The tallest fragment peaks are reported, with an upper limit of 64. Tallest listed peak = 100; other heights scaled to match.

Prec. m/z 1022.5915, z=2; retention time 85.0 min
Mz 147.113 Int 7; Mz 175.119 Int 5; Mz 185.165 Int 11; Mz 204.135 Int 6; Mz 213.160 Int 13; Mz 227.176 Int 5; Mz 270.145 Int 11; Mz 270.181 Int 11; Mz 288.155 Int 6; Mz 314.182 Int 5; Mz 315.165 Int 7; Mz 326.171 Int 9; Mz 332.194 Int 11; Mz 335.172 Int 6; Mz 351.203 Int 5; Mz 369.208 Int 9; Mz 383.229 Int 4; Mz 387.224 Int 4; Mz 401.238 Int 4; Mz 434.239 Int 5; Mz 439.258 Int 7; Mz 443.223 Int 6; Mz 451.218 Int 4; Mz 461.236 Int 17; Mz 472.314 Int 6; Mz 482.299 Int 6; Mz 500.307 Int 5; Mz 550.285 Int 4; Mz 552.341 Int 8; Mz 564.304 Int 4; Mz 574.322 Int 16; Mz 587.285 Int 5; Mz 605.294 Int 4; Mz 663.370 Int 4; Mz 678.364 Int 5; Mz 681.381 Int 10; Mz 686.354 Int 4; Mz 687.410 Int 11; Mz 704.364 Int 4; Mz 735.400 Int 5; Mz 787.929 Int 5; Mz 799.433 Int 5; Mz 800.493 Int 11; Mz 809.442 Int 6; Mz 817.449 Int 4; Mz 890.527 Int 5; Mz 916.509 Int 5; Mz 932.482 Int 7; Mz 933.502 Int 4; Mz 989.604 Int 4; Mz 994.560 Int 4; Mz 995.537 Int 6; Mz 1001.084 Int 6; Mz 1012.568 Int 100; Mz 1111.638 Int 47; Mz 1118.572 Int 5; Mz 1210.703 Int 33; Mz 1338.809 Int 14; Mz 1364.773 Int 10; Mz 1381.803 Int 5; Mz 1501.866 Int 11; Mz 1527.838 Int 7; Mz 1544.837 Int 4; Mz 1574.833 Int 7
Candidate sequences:
* LVSSLYK(carb)VVPDILLEQGK 90%
Modifications: carbamylation on K7
Elemental formula: C94H158N22O28
Calculated monoisotopic mass: 2043.1616 Da
Cleavages seen: 14 of 17
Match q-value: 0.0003
Protein match: Citrate synthase (DPMN_018783, A0A9D4NHY0)
Position in protein: 377-394
Species: Dreissena polymorpha
Measured neutral mass: 2043.168 Da
Residues whose order the peaks leave open: L1-V2, P10-D11
What each peak is: 147.11 y1, 185.17 a2, 204.14 y2, 213.16 b2, 227.18 internal IL, 270.15 internal SSL-H2O, 288.16 internal SSL, 314.18 y3-H2O, 315.17 y3-NH3, 326.17 internal PDI, 332.19 y3, 335.17 internal YK(carb), 369.21 b4-H2O, 387.22 b4, 434.24 internal YK(carb)V, 439.26 internal PDIL, 443.22 y4-H2O, 451.22 internal SSLY, 461.24 y4, 472.31 a5, 482.30 b5-H2O, 500.31 b5, 552.34 internal PDILL, 574.32 y5, 663.37 b6, 681.38 internal PDILLE, 687.41 y6, 800.49 y7, 817.45 b7-NH3, 916.51 y16++, 994.56 y9-H2O, 995.54 y9-NH3, 1012.57 y9, 1111.64 y10, 1210.70 y11, 1364.77 y12-NH3, 1381.80 y12, 1527.84 y13-NH3

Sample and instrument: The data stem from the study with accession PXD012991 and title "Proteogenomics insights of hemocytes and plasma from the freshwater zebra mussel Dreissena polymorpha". Source organism: Dreissena polymorpha. Proteins were proteolysed with trypsin. Instrument = Q Exactive.